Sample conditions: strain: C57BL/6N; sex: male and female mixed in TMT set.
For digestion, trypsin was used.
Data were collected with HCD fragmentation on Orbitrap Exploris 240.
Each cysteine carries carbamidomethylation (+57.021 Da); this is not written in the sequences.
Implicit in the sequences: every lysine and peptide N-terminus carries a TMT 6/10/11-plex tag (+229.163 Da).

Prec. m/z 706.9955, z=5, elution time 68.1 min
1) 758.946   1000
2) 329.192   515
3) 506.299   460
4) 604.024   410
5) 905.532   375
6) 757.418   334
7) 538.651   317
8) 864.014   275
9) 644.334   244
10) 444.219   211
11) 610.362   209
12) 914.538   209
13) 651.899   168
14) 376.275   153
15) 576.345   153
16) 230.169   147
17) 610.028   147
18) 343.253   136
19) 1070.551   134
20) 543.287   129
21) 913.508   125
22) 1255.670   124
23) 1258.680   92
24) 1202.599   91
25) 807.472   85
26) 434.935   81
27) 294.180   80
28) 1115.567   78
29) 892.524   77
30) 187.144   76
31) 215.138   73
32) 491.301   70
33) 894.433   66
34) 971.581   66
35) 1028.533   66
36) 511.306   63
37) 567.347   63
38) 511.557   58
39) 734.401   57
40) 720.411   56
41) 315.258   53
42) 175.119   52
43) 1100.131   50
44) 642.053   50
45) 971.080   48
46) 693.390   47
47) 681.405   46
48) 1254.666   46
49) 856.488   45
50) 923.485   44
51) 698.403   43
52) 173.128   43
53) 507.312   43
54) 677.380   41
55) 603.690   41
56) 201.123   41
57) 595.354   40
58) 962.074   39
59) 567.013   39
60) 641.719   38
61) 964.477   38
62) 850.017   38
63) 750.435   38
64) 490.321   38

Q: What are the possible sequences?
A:
1. KYRIPADVDPLTITSSLSSDGVLTVN[+0.9840]GPR, secure, 99%

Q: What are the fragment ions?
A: 173.128 is int(SL-CO) | 175.119 is y1 | 187.144 is int(LT-CO) | 201.123 is int(SL) | 215.138 is int(LT) | 230.169 is whole tag | 329.192 is y3 | 434.935 is b7+++ | 444.219 is y4 | 506.299 is b9+++ | 538.651 is b10+++ | 543.287 is y5 | 576.345 is b11+++ | 610.028 is b12+++ | 610.362 is b12+++ 13C | 644.334 is y6 | 651.899 is b7++ | 681.405 is b14+++ | 750.435 is b9-NH3++ | 757.418 is y7 | 758.946 is b9++ | 807.472 is b10++ | 856.488 is y8 | 864.014 is b11++ | 905.532 is b12-H2O++ | 913.508 is y9 | 914.538 is b12++ | 962.074 is b13-H2O++ | 971.080 is b13++ | 971.581 is b13++ 13C | 1028.533 is y10 | 1100.131 is b16-NH3++ | 1115.567 is y11 | 1202.599 is y12

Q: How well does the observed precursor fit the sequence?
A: Theoretical m/z 706.9952; mass error +0.4 ppm.